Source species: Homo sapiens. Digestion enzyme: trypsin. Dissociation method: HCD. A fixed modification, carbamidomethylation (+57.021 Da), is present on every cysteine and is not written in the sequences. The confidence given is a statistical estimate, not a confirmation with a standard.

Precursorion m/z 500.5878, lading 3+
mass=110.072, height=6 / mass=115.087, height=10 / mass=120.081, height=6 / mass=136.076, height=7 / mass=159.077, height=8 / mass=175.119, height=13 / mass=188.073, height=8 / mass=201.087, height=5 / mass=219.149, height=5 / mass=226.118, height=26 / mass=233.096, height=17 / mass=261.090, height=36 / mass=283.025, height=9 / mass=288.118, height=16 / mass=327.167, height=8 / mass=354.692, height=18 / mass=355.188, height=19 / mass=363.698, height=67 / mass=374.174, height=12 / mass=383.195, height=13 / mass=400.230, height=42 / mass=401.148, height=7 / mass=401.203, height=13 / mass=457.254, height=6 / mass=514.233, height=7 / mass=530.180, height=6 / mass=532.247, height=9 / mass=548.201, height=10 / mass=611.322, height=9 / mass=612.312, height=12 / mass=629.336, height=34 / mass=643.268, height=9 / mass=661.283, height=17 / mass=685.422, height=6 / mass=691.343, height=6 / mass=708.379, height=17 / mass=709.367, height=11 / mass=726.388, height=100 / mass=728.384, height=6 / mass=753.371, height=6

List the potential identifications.
* MEISAELPQTPQR | 0.99

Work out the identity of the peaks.
int(SA) 159.08; y1 175.12; int(AE) 201.09; int(PQ) 226.12; a2 233.10; b2 261.09; int(SAE) 288.12; int(PQT) 327.17; y6-H2O²⁺ 354.69; y6-NH3²⁺ 355.19; y6²⁺ 363.70; b3 374.17; y3 400.23; int(EISA) 401.20; b5-H2O 514.23; b5 532.25; y5-H2O 611.32; y5-NH3 612.31; y5 629.34; b6-H2O 643.27; b6 661.28; y6-H2O 708.38; y6-NH3 709.37; y6 726.39